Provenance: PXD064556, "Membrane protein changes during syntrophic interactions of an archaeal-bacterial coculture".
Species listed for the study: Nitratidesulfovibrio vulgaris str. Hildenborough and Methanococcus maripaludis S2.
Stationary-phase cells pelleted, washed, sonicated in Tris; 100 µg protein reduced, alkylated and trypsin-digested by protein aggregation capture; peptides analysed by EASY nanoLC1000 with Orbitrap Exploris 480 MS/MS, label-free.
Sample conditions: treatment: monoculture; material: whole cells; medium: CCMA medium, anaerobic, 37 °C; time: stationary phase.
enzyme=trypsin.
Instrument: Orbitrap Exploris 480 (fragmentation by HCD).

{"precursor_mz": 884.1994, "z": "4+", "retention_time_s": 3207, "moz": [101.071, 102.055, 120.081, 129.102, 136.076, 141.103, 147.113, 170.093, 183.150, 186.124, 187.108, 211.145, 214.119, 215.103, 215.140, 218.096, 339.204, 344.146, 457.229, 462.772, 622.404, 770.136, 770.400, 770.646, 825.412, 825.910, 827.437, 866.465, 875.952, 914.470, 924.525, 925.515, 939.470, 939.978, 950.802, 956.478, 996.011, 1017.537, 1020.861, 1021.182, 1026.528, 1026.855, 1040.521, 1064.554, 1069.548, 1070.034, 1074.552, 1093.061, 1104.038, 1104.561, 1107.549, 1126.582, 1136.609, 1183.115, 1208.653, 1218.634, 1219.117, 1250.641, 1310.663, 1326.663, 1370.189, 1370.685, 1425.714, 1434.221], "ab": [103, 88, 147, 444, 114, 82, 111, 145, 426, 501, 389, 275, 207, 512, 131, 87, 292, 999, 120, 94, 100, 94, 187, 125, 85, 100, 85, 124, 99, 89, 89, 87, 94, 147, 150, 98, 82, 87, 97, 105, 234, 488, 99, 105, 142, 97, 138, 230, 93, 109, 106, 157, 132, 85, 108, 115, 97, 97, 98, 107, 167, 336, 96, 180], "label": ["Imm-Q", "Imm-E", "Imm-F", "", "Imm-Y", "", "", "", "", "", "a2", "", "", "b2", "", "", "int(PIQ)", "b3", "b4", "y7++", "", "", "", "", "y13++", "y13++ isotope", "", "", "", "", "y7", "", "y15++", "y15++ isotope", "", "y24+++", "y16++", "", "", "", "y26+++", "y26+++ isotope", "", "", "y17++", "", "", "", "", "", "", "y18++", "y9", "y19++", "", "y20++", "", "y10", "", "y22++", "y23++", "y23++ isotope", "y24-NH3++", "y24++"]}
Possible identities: {"DVEIPIQSSEAINFIVEHFDNPDLKMTYLR": "99%"}
Modifications: none | Formula: C159H245N39O50S | Mass error: +3.9 ppm | Share of listed intensity explained: 54% | Organism: Methanococcus maripaludis | Measured neutral mass: 3532.768 Da | Order not fixed by the main ion series: D1-V2, P5-I6, S9-E10, V16-E17, H18-D20, P22-D23, L24-R30